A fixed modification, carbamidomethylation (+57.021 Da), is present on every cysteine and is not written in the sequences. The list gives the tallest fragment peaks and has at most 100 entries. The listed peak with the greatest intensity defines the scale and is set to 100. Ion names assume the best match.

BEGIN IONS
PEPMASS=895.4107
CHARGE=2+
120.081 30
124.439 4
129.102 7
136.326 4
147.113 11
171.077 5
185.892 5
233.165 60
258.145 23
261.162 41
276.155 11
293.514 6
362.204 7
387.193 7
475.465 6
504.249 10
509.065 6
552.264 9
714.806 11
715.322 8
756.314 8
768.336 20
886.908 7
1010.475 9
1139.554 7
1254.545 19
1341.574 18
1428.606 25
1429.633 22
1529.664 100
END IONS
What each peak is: {"120.08": "imm F", "129.10": "y1-H2O", "147.11": "y1", "233.17": "a2", "258.15": "y2-H2O", "261.16": "b2", "276.16": "y2", "362.20": "b3", "552.26": "y4", "714.81": "y12++", "768.34": "y6", "1010.48": "y8", "1254.55": "y10", "1341.57": "y11", "1428.61": "y12", "1529.66": "y13"}
Peptide candidates:
* FLTSSDENKSEFEEK (very strong)
Modifications: none
Formula: C77H116N18O31
Precursor error: +0.8 ppm
Backbone bonds with an ion: 9 of 14
Source protein: E3 UFM1-protein ligase 1 homolog (LOC113497894, A0A7E5VYR9)
Location: 732-746
Neutral mass: 1788.807 Da
Stretches of unproven order: F1-L2, D6-E7, N8-K9, S10-E11, F12-E13

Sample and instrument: The study's record names Spodoptera frugiperda and Trichoplusia ni. Conditions of this sample: strain: High Five; material: cells; extract: tryptic peptides, high pH reversed-phase prefractionated; method: MaxQuant Andromeda peak list, HCD FTMS. The enzyme used for digestion was trypsin. Peaks come from MaxQuant's processed lists, in which most multiply charged fragments are given as 1+.